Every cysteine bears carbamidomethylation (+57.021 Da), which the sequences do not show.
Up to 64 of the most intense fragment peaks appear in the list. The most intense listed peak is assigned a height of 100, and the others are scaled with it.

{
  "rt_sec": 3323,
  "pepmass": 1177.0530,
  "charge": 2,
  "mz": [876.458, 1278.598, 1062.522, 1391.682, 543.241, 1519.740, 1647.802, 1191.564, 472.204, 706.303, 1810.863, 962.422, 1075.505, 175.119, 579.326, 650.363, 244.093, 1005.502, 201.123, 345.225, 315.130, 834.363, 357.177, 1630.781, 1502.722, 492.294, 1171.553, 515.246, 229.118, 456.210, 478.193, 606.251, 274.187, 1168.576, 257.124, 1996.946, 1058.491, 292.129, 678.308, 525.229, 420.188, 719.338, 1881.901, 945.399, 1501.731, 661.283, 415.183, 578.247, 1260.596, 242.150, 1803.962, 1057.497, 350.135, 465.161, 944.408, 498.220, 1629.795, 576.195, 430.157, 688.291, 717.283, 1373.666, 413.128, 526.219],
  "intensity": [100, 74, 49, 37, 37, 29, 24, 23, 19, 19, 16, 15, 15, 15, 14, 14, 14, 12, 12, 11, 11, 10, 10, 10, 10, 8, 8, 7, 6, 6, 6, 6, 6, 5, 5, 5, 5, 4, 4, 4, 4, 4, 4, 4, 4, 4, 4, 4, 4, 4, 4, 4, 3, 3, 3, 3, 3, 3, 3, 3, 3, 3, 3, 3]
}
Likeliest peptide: DIQDAYQQLSEGEPEASFAVR
ID confidence: 99%
Backbone bonds with an ion: 18 of 20
Protein: Phosphoenolpyruvate synthase (ppsA, A0A6L9JID2)
Position in protein: 108-128
Taxon: Photorhabdus laumondii
Neutral mass: 2352.091 Da
Order taken from the database: D1-I2, P14-E15
Interpreted peaks: 175.119: y(1), 201.123: a(2), 229.118: b(2), 242.150: int(IQ), 244.093: int(QD), 257.124: int(QQ), 274.187: y(2), 292.129: int(YQ), 315.130: int(QDA), 345.225: y(3), 350.135: int(DAY), 357.177: b(3), 420.188: int(YQQ), 472.204: b(4), 478.193: int(QDAY), 492.294: y(4), 515.246: a(5), 525.229: b(5)-H2O, 526.219: b(5)-NH3, 543.241: b(5), 579.326: y(5), 650.363: y(6), 678.308: a(6), 688.291: b(6)-H2O, 706.303: b(6), 834.363: b(7), 876.458: y(8), 944.408: b(8)-H2O, 945.399: b(8)-NH3, 962.422: b(8), 1005.502: y(9), 1057.497: b(9)-H2O, 1058.491: b(9)-H2O 13C, 1062.522: y(10), 1075.505: b(9), 1191.564: y(11), 1260.596: y(12)-H2O, 1278.598: y(12), 1373.666: y(13)-H2O, 1391.682: y(13), 1501.731: y(14)-H2O, 1502.722: y(14)-NH3, 1519.740: y(14), 1629.795: y(15)-H2O, 1630.781: y(15)-NH3, 1647.802: y(15), 1810.863: y(16), 1881.901: y(17)

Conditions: Origin (species): Photorhabdus laumondii. Cell pellets lysed in deoxycholate buffer, reduced with TCEP, alkylated with chloroacetamide, trypsin digested, desalted on C18 spin columns; nanoLC C18 30 min gradient on Q Exactive Plus, label-free quantification. Proteins were cut into peptides with trypsin.